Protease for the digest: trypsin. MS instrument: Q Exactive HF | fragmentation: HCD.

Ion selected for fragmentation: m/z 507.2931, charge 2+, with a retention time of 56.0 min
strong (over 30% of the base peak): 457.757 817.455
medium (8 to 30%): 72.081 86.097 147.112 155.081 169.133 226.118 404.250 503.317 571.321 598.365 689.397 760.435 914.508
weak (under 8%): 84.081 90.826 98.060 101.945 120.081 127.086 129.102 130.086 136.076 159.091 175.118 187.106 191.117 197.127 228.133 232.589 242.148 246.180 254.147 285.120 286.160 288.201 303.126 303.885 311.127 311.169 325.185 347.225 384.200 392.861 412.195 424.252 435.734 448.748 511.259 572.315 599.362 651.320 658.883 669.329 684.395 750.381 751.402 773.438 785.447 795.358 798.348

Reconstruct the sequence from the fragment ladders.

Precursor: m/z 507.2931; charge: 2+; neutral mass: 1012.572 Da.

Series: y; read from: C-terminus; start: water plus a proton (19.018):
y1 147.112: +128.094 = K
y2 246.180: +99.068 = V
y3 347.225: +101.045 = T
y4 404.250: +57.025 = G
y5 503.317: +99.067 = V
y6 689.397: +186.080 = W
y7 760.435: +71.038 = A
y8 817.455: +57.020 = G
y9 914.508: +97.053 = P
Last y ion to whole peptide (MH+): 99.07 = V

The b ions, taken from the N-terminus, build up from a proton (1.007):
b2 197.127: +196.120 = perhaps P + V (order unknown)
b3 254.147: +57.020 = G
b4 325.185: +71.038 = A
b5 511.259: +186.074 = W

The peptide VPGAWVGTVK is the match, with a theoretical mass of 1012.571 Da.

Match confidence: 99%
Annotated peaks:
- 147.112: y1
- 246.180: y2
- 347.225: y3
- 404.250: y4
- 503.317: y5
- 689.397: y6
- 760.435: y7
- 817.455: y8
- 914.508: y9
- 457.757: y9++
- 197.127: b2
- 254.147: b3
- 325.185: b4
- 511.259: b5
- 129.102: y1-H2O
- 130.086: y1-NH3
- 448.748: y9-H2O++
- 169.133: a2
- 127.086: int. PG-CO
- 155.081: int. PG
- 226.118: int. PGA
- 412.195: int. PGAW
- 72.081: immonium V
- 84.081: immonium K-NH3
- 159.091: immonium W